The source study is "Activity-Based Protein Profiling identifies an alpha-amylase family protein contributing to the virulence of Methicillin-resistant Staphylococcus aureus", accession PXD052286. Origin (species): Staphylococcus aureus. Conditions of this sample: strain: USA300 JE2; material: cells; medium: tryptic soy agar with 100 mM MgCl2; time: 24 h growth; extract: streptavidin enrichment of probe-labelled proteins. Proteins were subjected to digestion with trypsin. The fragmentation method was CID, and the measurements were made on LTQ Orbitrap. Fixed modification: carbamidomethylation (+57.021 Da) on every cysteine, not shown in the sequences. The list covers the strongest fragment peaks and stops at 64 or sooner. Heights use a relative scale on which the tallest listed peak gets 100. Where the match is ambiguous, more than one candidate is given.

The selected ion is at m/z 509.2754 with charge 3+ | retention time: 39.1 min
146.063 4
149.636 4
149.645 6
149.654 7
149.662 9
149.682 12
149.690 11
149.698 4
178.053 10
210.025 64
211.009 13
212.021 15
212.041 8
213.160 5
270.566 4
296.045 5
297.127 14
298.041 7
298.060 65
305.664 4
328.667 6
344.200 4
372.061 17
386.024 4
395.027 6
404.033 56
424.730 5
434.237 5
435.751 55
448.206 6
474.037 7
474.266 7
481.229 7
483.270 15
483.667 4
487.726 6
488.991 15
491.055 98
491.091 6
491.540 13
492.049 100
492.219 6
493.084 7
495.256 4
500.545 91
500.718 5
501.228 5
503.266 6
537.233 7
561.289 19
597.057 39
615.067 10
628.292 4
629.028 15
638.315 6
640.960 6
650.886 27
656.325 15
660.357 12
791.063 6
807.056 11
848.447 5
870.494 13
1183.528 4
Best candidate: ELGQDIPLVIN[Deamidated]GEK
Confidence: fair
Annotation: y8++ = 435.75, y4+ = 448.21, y5+ = 561.29, b6-H2O+ = 638.32, b6+ = 656.33, y6+ = 660.36, b8-H2O+ = 848.45, y8+ = 870.49